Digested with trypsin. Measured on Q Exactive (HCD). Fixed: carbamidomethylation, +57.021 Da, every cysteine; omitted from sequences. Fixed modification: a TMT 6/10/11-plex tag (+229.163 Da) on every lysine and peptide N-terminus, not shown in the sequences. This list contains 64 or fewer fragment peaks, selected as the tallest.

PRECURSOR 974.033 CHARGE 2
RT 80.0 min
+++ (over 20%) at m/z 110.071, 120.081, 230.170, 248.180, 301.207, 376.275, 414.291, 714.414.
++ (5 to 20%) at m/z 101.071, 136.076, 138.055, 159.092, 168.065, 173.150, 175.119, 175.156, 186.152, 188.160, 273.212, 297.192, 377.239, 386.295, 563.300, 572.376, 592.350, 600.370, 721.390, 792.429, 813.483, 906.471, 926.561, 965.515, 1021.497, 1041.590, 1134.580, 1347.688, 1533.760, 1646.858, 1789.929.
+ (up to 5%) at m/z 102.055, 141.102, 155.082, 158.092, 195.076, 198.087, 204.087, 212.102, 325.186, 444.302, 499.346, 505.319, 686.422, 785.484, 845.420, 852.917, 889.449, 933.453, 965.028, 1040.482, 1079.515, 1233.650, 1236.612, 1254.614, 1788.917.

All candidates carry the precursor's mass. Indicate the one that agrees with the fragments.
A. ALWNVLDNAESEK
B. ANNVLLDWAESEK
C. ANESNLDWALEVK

Option A: ALWNVLDNAESEK.

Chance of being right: 99%
Ions assigned:
102.055 imm. E
159.092 imm. W
230.170 tag ion
273.212 a1
301.207 b1
376.275 y1
386.295 a2
414.291 b2
505.319 y2
572.376 a3
592.350 y3
600.370 b3
686.422 a4
714.414 b4
721.390 y4
785.484 a5
792.429 y5
813.483 b5
889.449 y6-NH3
906.471 y6
926.561 b6
965.028 parent-H2O^2
965.515 parent-NH3^2
1021.497 y7
1041.590 b7
1134.580 y8
1233.650 y9
1347.688 y10
1533.760 y11
1646.858 y12